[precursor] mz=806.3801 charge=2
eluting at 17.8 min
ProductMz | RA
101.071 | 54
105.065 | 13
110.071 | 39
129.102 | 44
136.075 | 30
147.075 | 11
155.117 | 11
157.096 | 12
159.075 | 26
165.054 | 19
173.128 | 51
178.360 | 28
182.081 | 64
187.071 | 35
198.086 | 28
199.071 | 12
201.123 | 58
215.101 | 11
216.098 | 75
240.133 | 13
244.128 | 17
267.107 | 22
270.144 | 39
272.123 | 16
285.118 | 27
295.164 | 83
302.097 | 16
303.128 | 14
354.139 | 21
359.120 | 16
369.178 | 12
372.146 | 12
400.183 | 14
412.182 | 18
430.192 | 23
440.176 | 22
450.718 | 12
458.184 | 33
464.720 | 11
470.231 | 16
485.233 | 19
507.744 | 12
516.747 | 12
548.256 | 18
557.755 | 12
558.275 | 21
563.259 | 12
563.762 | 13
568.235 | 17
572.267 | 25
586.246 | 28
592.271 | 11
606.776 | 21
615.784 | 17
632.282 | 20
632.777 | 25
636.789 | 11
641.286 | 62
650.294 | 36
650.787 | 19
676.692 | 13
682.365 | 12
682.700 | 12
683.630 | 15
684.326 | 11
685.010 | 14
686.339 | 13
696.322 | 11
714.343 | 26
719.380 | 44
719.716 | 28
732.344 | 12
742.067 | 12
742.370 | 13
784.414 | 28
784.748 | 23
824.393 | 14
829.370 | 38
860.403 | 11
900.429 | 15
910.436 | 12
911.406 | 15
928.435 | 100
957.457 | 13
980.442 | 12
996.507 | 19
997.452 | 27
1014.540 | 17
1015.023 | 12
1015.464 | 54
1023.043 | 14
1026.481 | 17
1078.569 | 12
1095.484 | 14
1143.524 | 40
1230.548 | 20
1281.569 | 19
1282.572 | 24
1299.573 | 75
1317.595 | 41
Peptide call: GEN(+0.98)GVQKDVSQSSIY (near certain, 99%)
Modified residues: deamidation on N3
Formula: C67H106N18O28
Monoisotopic mass: 1610.7424 Da
Bond coverage: 13 of 14
Protein: Semenogelin-1 (SEMG1, P04279)
Organism: Homo sapiens
Order not shown by the fragments: G1-E2
Fragment matches:
101.07: immonium Q
129.10: int GV-CO
136.08: immonium Y
157.10: int GV
159.08: a2
173.13: int SI-CO
182.08: y1
187.07: b2
198.09: int SQ-H2O
201.12: int SI
215.10: int DV
216.10: int SQ
244.13: int KD
272.12: int N(+0.98)GV
285.12: int SQS-H2O
295.16: y2
302.10: b3
303.13: int SQS
359.12: b4
400.18: int N(+0.98)GVQ
430.19: a5
440.18: b5-H2O
458.18: b5
464.72: b9^2+
563.26: b11-H2O^2+
563.76: b11-NH3^2+
568.24: b6-H2O
572.27: b11^2+
586.25: b6
606.78: b12-H2O^2+
615.78: b12^2+
650.29: b13-H2O^2+
650.79: b13-NH3^2+
684.33: y6
696.32: b7-H2O
714.34: b7
829.37: b8
910.44: b9-H2O
911.41: b9-NH3
928.44: b9
997.45: b10-H2O
1015.46: b10
1143.52: b11
1230.55: b12
1299.57: b13-H2O
1317.60: b13

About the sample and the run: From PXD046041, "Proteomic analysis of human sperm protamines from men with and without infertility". The sample under study is from Homo sapiens. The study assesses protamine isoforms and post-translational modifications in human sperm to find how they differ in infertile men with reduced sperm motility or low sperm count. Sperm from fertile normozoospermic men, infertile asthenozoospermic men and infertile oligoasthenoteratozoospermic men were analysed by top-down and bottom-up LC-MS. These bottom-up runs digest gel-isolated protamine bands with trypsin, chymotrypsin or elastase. Sample conditions: material: sperm; extract: acid-extracted protamines, gel bands of protamine 1 and 2. The enzyme used for digestion was chymotrypsin. Acquisition instrument: Orbitrap Fusion Lumos.